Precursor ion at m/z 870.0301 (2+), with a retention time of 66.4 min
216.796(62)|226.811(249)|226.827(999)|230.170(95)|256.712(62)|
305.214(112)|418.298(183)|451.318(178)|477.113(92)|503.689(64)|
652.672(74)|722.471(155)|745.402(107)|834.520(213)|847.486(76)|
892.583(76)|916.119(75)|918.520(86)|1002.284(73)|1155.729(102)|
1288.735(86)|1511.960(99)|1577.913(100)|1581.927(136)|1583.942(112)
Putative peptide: (tmtpro)-LETAQAVSLAK(tmtpro)
ID confidence: 99%
Chemical formula: C65[13C]14H137N15[15N]4O23
Monoisotopic mass: 1738.0486 Da
Error: -1.7 ppm
Explained intensity: 26%
Cleavages seen: 5 of 10
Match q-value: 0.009
From protein: NAD kinase (nadK, Q6MII5)
Taxon: Bdellovibrio bacteriovorus
Neutral mass: 1738.046 Da
Order not fixed by the main ion series: E2-Q5, S8-A10
Ions assigned: {"intact tag": 305.214, "b1+": 418.298, "y1+": 451.318, "y4+": 722.471, "b5+": 847.486, "y6+": 892.583, "b6+": 918.520, "b10+": 1288.735}

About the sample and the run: The sample material stems from Bdellovibrio bacteriovorus HD100. The sample: strain: HD100 and K-12 MG1655; material: cell pellet; genotype: wild type; medium: Ca/HEPES buffer. The protease used was trypsin. Spectra from Orbitrap Fusion Lumos.